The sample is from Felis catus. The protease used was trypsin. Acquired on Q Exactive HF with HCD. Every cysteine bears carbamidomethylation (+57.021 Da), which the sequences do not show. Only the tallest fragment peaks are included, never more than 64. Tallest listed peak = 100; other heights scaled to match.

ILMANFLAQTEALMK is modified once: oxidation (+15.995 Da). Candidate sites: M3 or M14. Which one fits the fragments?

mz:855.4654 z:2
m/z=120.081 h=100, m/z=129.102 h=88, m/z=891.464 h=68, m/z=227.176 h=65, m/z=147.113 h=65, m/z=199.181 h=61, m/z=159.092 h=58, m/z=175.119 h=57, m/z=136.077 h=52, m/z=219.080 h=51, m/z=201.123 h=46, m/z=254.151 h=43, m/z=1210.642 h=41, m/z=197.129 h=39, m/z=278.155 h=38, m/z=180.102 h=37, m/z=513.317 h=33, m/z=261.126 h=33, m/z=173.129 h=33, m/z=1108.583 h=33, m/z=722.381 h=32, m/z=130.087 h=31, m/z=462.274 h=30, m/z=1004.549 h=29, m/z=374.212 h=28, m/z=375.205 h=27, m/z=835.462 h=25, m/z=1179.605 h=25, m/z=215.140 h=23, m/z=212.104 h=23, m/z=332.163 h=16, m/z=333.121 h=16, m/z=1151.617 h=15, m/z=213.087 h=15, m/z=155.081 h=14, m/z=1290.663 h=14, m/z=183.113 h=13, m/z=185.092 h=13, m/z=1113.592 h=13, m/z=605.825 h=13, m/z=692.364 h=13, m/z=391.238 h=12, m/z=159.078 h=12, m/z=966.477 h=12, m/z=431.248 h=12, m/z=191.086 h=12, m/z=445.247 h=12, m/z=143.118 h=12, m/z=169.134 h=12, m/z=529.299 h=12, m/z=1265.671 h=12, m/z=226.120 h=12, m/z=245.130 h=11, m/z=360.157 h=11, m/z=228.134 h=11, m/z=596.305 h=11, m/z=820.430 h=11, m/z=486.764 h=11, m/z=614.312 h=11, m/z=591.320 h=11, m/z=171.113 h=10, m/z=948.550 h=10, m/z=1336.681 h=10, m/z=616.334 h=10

y2 at 278.155, y4 at 462.274 and y8 at 891.464 can be matched with the modification on M3, but not with it on M14. The modification lies on M3, hence ILM[Oxidation]ANFLAQTEALMK.

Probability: 99%
Fragment assignments:
m/z 120.081: Imm-F
m/z 129.102: y1-H2O
m/z 130.087: y1-NH3
m/z 147.113: y1
m/z 199.181: a2
m/z 227.176: b2
m/z 261.126: y2-NH3
m/z 278.155: y2
m/z 332.163: internal LM[Oxidation]A
m/z 333.121: internal M[Oxidation]AN
m/z 374.212: b3
m/z 375.205: internal NFL
m/z 391.238: y3
m/z 445.247: b4
m/z 462.274: y4
m/z 591.320: y5
m/z 692.364: y6
m/z 820.430: y7
m/z 891.464: y8
m/z 1004.549: y9
m/z 1151.617: y10
m/z 1265.671: y11
m/z 1336.681: y12